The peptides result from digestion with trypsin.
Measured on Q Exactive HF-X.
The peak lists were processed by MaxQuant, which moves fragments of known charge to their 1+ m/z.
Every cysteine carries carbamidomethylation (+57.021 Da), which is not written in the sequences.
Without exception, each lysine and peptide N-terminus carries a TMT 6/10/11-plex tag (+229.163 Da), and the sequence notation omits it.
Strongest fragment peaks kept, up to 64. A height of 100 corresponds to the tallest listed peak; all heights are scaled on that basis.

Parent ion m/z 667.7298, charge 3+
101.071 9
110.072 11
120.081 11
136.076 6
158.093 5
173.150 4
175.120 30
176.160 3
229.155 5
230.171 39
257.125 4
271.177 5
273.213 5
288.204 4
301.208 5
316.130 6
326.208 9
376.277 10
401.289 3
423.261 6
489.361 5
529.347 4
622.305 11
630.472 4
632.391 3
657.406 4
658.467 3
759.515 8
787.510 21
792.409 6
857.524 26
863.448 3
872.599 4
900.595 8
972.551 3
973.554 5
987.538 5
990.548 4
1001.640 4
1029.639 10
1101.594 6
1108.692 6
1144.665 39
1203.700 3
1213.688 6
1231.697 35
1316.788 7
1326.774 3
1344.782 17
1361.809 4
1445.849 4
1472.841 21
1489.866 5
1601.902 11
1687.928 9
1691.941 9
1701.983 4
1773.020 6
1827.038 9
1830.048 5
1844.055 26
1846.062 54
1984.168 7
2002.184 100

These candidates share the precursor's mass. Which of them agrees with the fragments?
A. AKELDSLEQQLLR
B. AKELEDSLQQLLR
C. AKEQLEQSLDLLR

The answer is B. Number of matched b and y ions: 13 for A, 17 for B and 7 for C.

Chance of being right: 99%
Marked peaks:
175.120  y1 +R
288.204  y2 +L
401.289  y3 +L
529.347  y4 +Q
657.406  y5 +Q
857.524  y7 +SL
972.551  y8 +D
1101.594  y9 +E
301.208  b1 +A
658.467  b2 +K
787.510  b3 +E
900.595  b4 +L
1029.639  b5 +E
1144.665  b6 +D
1231.697  b7 +S
1344.782  b8 +L
1472.841  b9 +Q
158.093  y1-NH3
271.177  y2-NH3
1213.688  b7-H2O
1326.774  b8-H2O
273.213  a1
630.472  a2
759.515  a3
872.599  a4
1001.640  a5
1203.700  a7
1316.788  a8
101.071  Q immonium
230.171  cleaved tag